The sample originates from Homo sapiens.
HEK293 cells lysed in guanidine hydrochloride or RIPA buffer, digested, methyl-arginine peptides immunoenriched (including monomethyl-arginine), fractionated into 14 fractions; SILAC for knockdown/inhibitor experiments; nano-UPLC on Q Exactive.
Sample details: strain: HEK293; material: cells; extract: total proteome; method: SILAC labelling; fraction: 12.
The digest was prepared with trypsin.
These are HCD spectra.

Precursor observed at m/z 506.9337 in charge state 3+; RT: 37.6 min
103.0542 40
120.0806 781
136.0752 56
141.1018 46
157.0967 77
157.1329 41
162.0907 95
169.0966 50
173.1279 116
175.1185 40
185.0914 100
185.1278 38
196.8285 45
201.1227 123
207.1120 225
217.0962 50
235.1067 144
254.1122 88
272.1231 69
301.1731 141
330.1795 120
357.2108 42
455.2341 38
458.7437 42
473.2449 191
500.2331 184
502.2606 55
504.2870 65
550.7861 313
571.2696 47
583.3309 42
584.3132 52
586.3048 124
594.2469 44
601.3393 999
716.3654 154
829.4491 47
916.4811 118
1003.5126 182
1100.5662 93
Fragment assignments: 504.2870: y4, 601.3393: y5 +P, 301.1731: y5^2, 716.3654: y6 +D, 829.4491: y7 +L, 916.4811: y8 +S, 458.7437: y8^2, 1003.5126: y9 +S, 502.2606: y9^2, 1100.5662: y10 +P, 550.7861: y10^2, 586.3048: y11^2 +A, 235.1067: b2 +FS, 583.3309: y5-H2O, 584.3132: y5-NH3, 217.0962: b2-H2O, 330.1795: b3-H2O, 207.1120: a2, 141.1018: internal AP-CO, 157.0967: internal PS-CO, 157.1329: internal IA-CO, 169.0966: internal AP, 173.1279: internal SI-CO, 185.0914: internal PS, 185.1278: internal IA, 201.1227: internal SI, 254.1122: internal PSS-H2O, 272.1231: internal PSS, 455.2341: internal PSNR, 500.2331: internal PSSLD, 120.0806: imm F
Candidates, best first:
1. FSIAPSSLDPSNRK (prob. 0.99)
Precursor mass error: -3.0 ppm | Cleavages seen: 9 of 13 | From protein: Serine/threonine-protein kinase PLK1 (PLK1, P53350) | Protein positions: 325-338 | Taxon: Homo sapiens | Precursor neutral mass: 1517.779 Da | Order not fixed by the main ion series: F1-S2, S11-K14